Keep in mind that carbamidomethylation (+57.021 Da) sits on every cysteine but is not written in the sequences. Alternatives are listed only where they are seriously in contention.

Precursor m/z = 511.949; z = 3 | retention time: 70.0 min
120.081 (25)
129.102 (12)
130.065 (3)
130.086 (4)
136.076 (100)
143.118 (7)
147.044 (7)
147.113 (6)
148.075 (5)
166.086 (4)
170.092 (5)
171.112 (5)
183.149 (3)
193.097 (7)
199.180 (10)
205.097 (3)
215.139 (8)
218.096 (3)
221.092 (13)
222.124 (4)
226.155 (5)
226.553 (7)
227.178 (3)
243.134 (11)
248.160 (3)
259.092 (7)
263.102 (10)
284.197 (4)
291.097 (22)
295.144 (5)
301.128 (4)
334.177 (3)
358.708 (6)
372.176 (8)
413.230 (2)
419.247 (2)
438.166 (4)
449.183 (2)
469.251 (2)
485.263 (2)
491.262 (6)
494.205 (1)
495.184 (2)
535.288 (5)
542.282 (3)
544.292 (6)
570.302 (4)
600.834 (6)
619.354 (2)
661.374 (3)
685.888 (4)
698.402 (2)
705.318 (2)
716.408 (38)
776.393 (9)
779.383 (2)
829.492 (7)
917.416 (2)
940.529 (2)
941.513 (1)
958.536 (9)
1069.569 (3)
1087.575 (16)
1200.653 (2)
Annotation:
* 147.11 = y1 +K
* 248.16 = y2 +T
* 491.26 = y4 +GW
* 619.35 = y5 +K
* 716.41 = y6 +P
* 358.71 = y6++
* 829.49 = y7 +I
* 958.54 = y8 +E
* 1087.58 = y9 +E
* 544.29 = y9++
* 1200.65 = y10 +I
* 600.83 = y10++
* 685.89 = y12++ +GL
* 221.09 = b2 +YG
* 334.18 = b3 +L
* 129.10 = y1-H2O
* 130.09 = y1-NH3
* 698.40 = y6-H2O
* 940.53 = y8-H2O
* 941.51 = y8-NH3
* 1069.57 = y9-H2O
* 535.29 = y9-H2O++
* 193.10 = a2
* 143.12 = int GL-CO
* 171.11 = int GL
* 215.14 = int IE-CO
* 226.16 = int PK
* 243.13 = int IE
* 259.09 = int EE
* 284.20 = int GLI
* 372.18 = int IEE
* 485.26 = int LIEE
* 570.30 = int PKGWT
* 136.08 = immonium Y
Sequences that fit:
* YGLIEEIPKGWTK, 0.99
PTMs: none
Theoretical neutral mass: 1532.8239 Da
Matched intensity: 67%
Cleavages seen: 11 of 12
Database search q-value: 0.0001
Taxon: Fervidobacterium pennivorans
Neutral mass: 1532.825 Da
Order taken from the database: G10-W11

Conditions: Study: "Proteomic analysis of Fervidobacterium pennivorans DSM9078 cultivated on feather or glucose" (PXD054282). The origin of the sample is Fervidobacterium pennivorans DSM 9078. Conditions of this sample: strain: DSM 9078; genome: CP003260. Peptides were generated by digestion with trypsin. Instrument: Orbitrap Exploris 480.